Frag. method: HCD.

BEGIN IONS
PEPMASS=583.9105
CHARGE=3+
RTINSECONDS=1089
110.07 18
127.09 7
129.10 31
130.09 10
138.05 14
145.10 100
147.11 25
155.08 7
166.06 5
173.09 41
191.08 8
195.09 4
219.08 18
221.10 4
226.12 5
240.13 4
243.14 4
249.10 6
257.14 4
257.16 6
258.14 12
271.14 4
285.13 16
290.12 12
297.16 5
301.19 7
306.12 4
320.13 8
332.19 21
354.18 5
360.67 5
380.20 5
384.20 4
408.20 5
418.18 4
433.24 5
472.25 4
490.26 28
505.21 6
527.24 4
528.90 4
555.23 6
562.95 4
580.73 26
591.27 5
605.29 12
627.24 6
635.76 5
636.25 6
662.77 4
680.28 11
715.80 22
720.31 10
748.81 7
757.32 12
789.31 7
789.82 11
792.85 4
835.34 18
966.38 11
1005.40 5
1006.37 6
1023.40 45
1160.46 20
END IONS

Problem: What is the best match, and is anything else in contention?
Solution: TAM[Oxidation]AAQHGMDDDGTGQK (99%)

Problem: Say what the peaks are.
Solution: 110.07 imm H, 129.10 y1-H2O, 130.09 y1-NH3, 145.10 a2, 147.11 y1, 155.08 b2-H2O, 173.09 b2, 191.08 AM[Oxidation]-CO internal, 195.09 HG internal, 219.08 AM[Oxidation] internal, 257.16 y2-H2O, 258.14 y2-NH3, 271.14 AAQ internal, 290.12 AM[Oxidation]A internal, 320.13 b3, 332.19 y3, 408.20 AAQH internal, 418.18 y8++, 433.24 y4, 472.25 y5-H2O, 490.26 y5, 580.73 y11++, 605.29 y6, 635.76 y12-H2O++, 636.25 y12-NH3++, 680.28 y13++, 715.80 y14++, 720.31 y7, 757.32 y15-CH4SO++, 789.31 y15++, 789.82 y15++ isotope, 835.34 y8, 966.38 y9, 1005.40 y10-H2O, 1006.37 y10-NH3, 1023.40 y10, 1160.46 y11

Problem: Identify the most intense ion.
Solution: The ion a2 gives the peak at m/z 145.10; it corresponds to the first 2 residues (TA), charge 1+, minus CO.

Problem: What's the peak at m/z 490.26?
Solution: The ion observed at m/z 490.26 is y5. It represents the last 5 residues (GTGQK), charge 1+.

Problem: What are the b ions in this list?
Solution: b2 and b3.